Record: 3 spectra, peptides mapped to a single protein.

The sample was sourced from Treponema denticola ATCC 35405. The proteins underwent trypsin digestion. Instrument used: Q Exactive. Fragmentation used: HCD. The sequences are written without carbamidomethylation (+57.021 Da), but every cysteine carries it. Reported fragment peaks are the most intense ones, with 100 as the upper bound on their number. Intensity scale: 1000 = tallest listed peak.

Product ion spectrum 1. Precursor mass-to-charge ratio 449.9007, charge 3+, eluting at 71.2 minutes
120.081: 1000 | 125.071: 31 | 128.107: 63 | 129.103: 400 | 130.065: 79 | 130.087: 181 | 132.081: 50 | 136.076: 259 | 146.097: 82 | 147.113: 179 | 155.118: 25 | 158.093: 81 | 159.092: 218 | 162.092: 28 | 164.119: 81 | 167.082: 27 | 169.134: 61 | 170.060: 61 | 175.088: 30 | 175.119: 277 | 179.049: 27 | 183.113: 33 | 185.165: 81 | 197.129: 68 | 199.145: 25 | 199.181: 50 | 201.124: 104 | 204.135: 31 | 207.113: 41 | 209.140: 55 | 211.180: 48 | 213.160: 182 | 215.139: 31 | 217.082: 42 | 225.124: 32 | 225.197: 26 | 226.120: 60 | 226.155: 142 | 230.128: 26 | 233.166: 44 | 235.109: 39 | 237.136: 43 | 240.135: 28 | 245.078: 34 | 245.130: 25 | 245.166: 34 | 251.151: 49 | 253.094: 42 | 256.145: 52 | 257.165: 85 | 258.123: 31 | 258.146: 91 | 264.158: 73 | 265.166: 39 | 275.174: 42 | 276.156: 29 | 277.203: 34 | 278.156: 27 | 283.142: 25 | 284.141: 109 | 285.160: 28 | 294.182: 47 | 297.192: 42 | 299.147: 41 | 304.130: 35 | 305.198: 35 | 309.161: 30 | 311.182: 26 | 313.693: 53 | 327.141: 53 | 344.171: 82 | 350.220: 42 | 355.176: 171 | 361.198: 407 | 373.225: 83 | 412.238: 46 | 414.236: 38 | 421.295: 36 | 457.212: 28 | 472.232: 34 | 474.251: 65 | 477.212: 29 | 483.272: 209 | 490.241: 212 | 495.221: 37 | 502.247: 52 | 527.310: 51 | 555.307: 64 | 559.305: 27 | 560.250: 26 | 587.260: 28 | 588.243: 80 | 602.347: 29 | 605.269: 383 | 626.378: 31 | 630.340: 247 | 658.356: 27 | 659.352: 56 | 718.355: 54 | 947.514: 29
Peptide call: KPWAFLDEWR (99%)
Peak labels: F immonium at 120.081 | y1-NH3 at 158.093 | W immonium at 159.092 | y1 at 175.119 | DE-CO internal at 217.082 | b2 at 226.155 | WA-CO internal at 230.128 | DE internal at 245.078 | PW-CO internal at 256.145 | WA internal at 258.123 | PW internal at 284.141 | y2-NH3 at 344.171 | PWA internal at 355.176 | y2 at 361.198 | b3 at 412.238 | y3-H2O at 472.232 | b4 at 483.272 | y3 at 490.241 | PWAF internal at 502.247 | y4-H2O at 587.260 | y4-NH3 at 588.243 | a5 at 602.347 | y4 at 605.269 | b5 at 630.340 | y5 at 718.355

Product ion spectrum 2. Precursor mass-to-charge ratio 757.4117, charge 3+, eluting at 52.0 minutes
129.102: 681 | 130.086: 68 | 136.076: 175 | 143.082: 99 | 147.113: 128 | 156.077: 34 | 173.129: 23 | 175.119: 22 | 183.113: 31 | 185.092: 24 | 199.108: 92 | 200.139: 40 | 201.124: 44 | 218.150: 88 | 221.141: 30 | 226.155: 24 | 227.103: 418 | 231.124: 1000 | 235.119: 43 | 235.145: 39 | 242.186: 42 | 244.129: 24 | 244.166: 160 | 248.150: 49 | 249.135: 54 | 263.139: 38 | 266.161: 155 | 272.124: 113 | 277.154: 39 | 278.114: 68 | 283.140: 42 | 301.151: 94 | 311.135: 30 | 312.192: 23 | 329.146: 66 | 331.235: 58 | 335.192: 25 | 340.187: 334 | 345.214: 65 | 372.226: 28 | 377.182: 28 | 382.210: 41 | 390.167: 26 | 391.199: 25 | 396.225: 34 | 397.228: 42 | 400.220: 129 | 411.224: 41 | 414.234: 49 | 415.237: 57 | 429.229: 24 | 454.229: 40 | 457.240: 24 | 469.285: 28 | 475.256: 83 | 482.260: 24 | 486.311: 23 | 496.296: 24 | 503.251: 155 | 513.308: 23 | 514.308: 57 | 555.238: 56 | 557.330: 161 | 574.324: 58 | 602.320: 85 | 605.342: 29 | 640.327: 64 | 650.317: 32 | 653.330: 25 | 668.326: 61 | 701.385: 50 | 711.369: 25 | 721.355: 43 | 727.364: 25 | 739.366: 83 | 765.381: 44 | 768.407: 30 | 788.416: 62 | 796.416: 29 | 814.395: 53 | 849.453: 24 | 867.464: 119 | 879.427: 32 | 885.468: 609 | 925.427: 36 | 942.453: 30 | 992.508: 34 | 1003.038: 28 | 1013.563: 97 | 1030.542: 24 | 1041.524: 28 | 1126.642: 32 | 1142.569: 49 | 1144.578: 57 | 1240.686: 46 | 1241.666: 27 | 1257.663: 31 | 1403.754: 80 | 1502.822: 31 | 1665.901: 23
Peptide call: KHPEIYVYNLKPSGSPELAK (99%)
Peak labels: y1-H2O at 129.102 | y1-NH3 at 130.086 | Y immonium at 136.076 | y1 at 147.113 | y2-H2O at 200.139 | y2-NH3 at 201.124 | y2 at 218.150 | b2-H2O at 248.150 | b2-NH3 at 249.135 | b2 at 266.161 | PSGS internal at 329.146 | y3 at 331.235 | PEI internal at 340.187 | VYN internal at 377.182 | YNL internal at 391.199 | PELA internal at 411.224 | PEIY internal at 503.251 | PSGSPE internal at 555.238 | y5 at 557.330 | PEIYV internal at 602.320 | b5 at 605.342 | y7 at 701.385 | PEIYVY internal at 765.381 | b6 at 768.407 | y8 at 788.416 | y9 at 885.468 | y18 2+ at 1003.038 | y10 at 1013.563 | b8 at 1030.542 | y11 at 1126.642 | b9 at 1144.578 | y12 at 1240.686 | b10 at 1257.663 | y13 at 1403.754 | y14 at 1502.822 | y15 at 1665.901
Probably co-isolated: AAEVTVQSSGTFSTK (2+), giving b2 at 143.082 | b3 at 272.124 | y3 at 335.192 | y4 at 482.260 | y6 at 640.327 | y7 at 727.364 | y8 at 814.395 | y9 at 942.453 | y10 at 1041.524 | y11 at 1142.569

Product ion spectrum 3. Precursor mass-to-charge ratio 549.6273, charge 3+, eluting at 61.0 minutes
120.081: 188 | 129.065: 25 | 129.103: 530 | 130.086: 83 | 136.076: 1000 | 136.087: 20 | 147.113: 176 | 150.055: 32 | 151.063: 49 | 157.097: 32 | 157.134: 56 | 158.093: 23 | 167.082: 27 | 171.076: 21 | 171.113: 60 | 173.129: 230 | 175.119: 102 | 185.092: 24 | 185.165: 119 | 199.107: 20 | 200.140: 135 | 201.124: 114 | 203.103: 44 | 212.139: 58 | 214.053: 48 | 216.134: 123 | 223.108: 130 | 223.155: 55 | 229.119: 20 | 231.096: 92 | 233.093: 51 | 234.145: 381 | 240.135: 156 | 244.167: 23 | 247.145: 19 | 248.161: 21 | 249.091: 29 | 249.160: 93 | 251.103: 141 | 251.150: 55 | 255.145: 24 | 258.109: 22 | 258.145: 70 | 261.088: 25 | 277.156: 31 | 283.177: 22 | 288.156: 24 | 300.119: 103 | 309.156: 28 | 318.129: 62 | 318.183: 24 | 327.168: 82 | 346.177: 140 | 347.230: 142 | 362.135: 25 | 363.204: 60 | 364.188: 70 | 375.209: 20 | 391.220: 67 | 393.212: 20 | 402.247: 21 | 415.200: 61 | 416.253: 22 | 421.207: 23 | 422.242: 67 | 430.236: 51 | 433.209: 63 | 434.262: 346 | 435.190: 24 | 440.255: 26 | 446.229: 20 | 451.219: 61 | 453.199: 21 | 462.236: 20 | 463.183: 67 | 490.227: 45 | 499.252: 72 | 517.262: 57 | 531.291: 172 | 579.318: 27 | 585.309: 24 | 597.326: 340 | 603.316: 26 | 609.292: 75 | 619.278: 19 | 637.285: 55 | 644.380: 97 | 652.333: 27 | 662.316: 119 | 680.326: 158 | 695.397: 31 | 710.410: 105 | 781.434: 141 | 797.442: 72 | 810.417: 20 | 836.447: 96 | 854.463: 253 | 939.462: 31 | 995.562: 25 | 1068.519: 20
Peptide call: AKTESYIGSLYSLSK (99%)
Peak labels: y1-H2O at 129.103 | y1-NH3 at 130.086 | Y immonium at 136.076 | y1 at 147.113 | IG internal at 171.113 | SL-CO internal at 173.129 | b2 at 200.140 | SL internal at 201.124 | TE-CO internal at 203.103 | y2-H2O at 216.134 | SY-CO internal at 223.108 | TE internal at 231.096 | SY-H2O internal at 233.093 | y2 at 234.145 | IGS-H2O internal at 240.135 | YI-CO internal at 249.160 | SY internal at 251.103 | IGS internal at 258.145 | YI internal at 277.156 | b3-H2O at 283.177 | SLS internal at 288.156 | TES-H2O internal at 300.119 | TES internal at 318.129 | SYI-H2O internal at 346.177 | y3 at 347.230 | SYI internal at 364.188 | y4-H2O at 416.253 | SYIG internal at 421.207 | y4 at 434.262 | KTES internal at 446.229 | SLYS internal at 451.219 | b5-H2O at 499.252 | b5 at 517.262 | y5-H2O at 579.318 | y5 at 597.326 | a6 at 652.333 | b6-H2O at 662.316 | b6 at 680.326 | y6 at 710.410 | y7 at 797.442 | y8-H2O at 836.447 | y8 at 854.463

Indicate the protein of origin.
Long-chain-fatty-acid--CoA ligase, putative (TDE_0942, Q73P57).

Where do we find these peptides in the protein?
KPWAFLDEWR (7-16), AKTESYIGSLYSLSK (143-157), KHPEIYVYNLKPSGSPELAK (158-177).

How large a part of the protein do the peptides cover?
The protein has 575 residues and they cover 45 of them (8%).